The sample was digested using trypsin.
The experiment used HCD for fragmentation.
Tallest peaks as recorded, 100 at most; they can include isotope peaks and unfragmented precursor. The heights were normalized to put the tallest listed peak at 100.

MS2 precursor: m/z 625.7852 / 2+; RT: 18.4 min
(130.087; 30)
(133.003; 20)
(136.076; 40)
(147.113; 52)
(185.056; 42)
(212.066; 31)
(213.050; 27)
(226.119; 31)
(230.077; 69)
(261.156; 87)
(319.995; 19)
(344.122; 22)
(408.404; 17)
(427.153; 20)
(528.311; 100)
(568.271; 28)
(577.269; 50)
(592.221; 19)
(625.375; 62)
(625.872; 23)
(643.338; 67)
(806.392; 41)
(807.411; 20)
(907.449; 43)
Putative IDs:
1. DNNTYDGPINK, 99%
Chemical formula: C52H79N15O21
Precursor error: -1.3 ppm
Matched intensity: 68%
Bond coverage: 8 of 10
Order not fixed by the main ion series: G7-I9
Peaks accounted for:
y5	528.311
y2	261.156
b2	230.077
y6	643.338
y1	147.113
y8	907.449
y7	806.392
imm. Y	136.076
b2-H2O	212.066
y1-NH3	130.087
y10++	568.271
b2-NH3	213.050
b3	344.122
b4-H2O	427.153